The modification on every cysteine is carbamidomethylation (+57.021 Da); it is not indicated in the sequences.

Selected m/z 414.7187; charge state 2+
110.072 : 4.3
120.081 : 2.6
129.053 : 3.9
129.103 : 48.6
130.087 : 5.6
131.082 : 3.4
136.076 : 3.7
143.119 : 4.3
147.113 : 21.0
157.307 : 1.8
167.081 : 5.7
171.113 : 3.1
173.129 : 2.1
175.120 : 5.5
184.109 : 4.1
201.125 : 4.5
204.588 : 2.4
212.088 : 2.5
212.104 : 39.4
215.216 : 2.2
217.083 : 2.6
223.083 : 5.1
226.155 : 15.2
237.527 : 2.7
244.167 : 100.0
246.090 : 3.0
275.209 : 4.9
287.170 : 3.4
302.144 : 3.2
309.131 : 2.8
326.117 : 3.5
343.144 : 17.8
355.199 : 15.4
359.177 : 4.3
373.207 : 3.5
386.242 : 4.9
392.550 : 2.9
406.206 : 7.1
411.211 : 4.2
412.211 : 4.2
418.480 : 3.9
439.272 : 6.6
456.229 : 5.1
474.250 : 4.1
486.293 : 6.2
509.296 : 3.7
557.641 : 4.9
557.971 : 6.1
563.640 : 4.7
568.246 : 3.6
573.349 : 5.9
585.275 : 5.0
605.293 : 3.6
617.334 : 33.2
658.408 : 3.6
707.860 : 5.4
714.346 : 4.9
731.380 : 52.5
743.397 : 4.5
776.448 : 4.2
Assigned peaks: 129.103 = y(1)-H2O, 130.087 = y(1)-NH3, 147.113 = y(1), 184.109 = a(2), 212.104 = b(2), 226.155 = y(2)-H2O, 244.167 = y(2), 246.090 = internal NM, 326.117 = b(3)-NH3, 343.144 = b(3), 355.199 = y(3)-H2O, 359.177 = internal NML, 373.207 = y(3), 406.206 = precursor-NH3 2+, 456.229 = b(4), 486.293 = y(4), 568.246 = b(5)-NH3, 585.275 = b(5), 617.334 = y(5), 714.346 = y(6)-NH3, 731.380 = y(6)
Best hit: PNMLEPK
Reliability: confident
Modified residues: none | Chemical formula: C36H61N9O11S | Precursor mass error: +2.1 ppm | Cleavages seen: 6 of 6 | Taxon: Homo sapiens | Measured neutral mass: 827.423 Da | Order not fixed by the main ion series: none

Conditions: The biological material was derived from Homo sapiens. The method of fragmentation was HCD.